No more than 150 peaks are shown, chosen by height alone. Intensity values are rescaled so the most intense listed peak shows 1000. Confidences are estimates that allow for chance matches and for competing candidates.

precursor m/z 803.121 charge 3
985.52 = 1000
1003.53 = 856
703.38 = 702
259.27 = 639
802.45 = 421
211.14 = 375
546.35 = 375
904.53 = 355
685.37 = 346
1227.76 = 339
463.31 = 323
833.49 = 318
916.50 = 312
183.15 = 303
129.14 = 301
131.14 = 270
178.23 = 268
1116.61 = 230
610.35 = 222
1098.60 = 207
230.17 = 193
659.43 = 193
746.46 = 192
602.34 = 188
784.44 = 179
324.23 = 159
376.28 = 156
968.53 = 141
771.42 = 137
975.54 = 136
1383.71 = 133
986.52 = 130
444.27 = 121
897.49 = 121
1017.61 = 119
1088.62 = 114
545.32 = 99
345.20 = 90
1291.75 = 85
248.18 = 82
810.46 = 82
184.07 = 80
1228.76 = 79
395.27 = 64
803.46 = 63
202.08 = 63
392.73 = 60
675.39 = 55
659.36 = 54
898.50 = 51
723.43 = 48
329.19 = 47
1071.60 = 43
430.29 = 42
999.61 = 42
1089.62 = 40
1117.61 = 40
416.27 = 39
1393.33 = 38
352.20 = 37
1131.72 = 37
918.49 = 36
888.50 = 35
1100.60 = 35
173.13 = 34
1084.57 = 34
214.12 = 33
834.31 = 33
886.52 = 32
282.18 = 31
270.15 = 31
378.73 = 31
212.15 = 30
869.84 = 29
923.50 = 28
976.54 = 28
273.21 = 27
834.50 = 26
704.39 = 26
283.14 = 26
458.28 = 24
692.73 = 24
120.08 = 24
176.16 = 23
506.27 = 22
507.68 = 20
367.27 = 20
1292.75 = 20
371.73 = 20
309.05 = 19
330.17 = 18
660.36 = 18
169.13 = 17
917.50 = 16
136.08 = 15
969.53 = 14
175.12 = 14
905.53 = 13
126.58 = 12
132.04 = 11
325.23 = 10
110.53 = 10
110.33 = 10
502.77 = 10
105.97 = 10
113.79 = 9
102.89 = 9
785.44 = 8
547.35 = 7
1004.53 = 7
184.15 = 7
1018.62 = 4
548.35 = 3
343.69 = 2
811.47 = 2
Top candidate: [+229.1629]-DVTGTVNSIPLIASSIM[+15.9949]SK[+229.1629]
Probability: 99%
PTMs: a TMT 6/10/11-plex tag on the N-terminus, oxidation on M17 and a TMT 6/10/11-plex tag on K19 | Formula: C99[13C]8H185N23[15N]2O34S | Monoisotopic mass: 2406.3446 Da | Protein: Pyrimidine-nucleoside phosphorylase (pdp, P39142) | Position in protein: 169-187 | Taxon: Bacillus subtilis
Assigned peaks:
129.14,reporter ion
131.14,reporter ion
183.15,IP-CO internal
184.07,NS-H2O internal
184.15,IP-CO internal isotope
202.08,NS internal
211.14,IP internal
212.15,IP internal isotope
214.12,VN internal
230.17,cleaved tag
324.23,IPL internal
325.23,IPL internal isotope
345.20,b1
376.28,y1
395.27,PLIA internal
416.27,a2
444.27,b2
463.31,y2
545.32,b3
546.35,y3-CH4SO
547.35,y3-CH4SO isotope
548.35,y3-CH4SO 2nd isotope
602.34,b4
610.35,y3
659.43,y4-CH4SO
675.39,a5
685.37,b5-H2O
703.38,b5
704.39,b5 isotope
723.43,y4
746.46,y5-CH4SO
784.44,b6-H2O
785.44,b6-H2O isotope
810.46,y5
811.47,y5 isotope
833.49,y6-CH4SO
834.50,y6-CH4SO isotope
888.50,a7
897.49,y6
898.50,y6 isotope
904.53,y7-CH4SO
905.53,y7-CH4SO isotope
916.50,b7
917.50,b7 isotope
968.53,y7
969.53,y7 isotope
975.54,a8
976.54,a8 isotope
985.52,b8-H2O
986.52,b8-H2O isotope
1003.53,b8
1004.53,b8 isotope
1017.61,y8-CH4SO
1018.62,y8-CH4SO isotope
1088.62,a9
1089.62,a9 isotope
1098.60,b9-H2O
1116.61,b9
1117.61,b9 isotope
1227.76,y10-CH4SO
1228.76,y10-CH4SO isotope
1291.75,y10
1292.75,y10 isotope

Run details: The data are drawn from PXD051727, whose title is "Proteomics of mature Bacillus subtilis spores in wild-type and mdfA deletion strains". Taxonomy: Bacillus subtilis PY79. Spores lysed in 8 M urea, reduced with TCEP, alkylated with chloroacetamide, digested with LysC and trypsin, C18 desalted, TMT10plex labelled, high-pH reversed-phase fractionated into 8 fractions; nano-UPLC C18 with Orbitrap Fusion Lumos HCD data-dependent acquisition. Conditions of this sample: strain: PY79; material: mature spores; extract: high pH reversed-phase peptide fraction; fraction: 7. Enzyme used for proteolysis: trypsin.